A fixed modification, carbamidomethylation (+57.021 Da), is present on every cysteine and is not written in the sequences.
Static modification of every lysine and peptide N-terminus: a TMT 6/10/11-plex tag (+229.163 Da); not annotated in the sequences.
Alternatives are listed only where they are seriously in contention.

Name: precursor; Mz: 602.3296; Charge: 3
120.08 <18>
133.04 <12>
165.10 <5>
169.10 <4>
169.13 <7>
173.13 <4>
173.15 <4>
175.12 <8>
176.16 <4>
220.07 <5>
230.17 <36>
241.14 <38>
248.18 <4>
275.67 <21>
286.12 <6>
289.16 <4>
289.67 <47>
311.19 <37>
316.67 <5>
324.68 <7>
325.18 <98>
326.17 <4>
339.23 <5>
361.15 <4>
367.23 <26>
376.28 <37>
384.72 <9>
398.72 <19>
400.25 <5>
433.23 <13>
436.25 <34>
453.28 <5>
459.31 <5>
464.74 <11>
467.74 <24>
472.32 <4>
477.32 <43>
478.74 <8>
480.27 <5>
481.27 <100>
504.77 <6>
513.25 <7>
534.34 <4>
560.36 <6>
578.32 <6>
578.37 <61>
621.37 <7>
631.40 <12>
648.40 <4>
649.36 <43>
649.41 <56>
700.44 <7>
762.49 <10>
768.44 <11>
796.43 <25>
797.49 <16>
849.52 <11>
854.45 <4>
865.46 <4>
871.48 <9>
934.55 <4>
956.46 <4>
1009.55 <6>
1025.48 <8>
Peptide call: HNPAFCSLATTK (very high, 99%)
Formula: C74[13C]8H131N19[15N]2O22S | Theoretical neutral mass: 1803.9707 Da | Precursor error: -2.1 ppm | From protein: Complement C3 (C3, P01024) | Protein positions: 868-879 | Organism: Homo sapiens | Measured neutral mass: 1803.967 Da | Residues the ladder does not order: none
Peak labels:
* 481.27 = b2+
* 325.18 = b4++
* 578.37 = y3+
* 649.41 = y4+
* 289.67 = b3++
* 477.32 = y2+
* 649.36 = b4+
* 241.14 = b2++
* 376.28 = y1+
* 230.17 = whole tag
* 367.23 = b1+
* 796.43 = b5+
* 398.72 = b5++
* 120.08 = immonium F
* 133.04 = immonium C(cam)
* 631.40 = y4-H2O+
* 768.44 = a5+
* 849.52 = y6+
* 762.49 = y5+
* 1025.48 = b7-H2O+
* 478.74 = b6++
* 513.25 = b7-H2O++
* 621.37 = a4+
* 1009.55 = y7+
* 560.36 = y3-H2O+
* 578.32 = b3+
* 453.28 = a2+
* 339.23 = a1+
* 316.67 = b4-NH3++
* 459.31 = y2-H2O+
* 169.10 = int PA
* 361.15 = int CSL
* 956.46 = b6+

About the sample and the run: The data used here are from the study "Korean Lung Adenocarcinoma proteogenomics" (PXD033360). In terms of species, the sample is from Homo sapiens. Conditions of this sample: material: lung tissue; clinical group: never-smoker lung adenocarcinoma without EGFR or ALK alteration; extract: tryptic peptides, high-pH reversed-phase fraction, global proteome; fraction: 10. The proteins had been digested by trypsin. Recorded with HCD fragmentation (instrument: Q Exactive).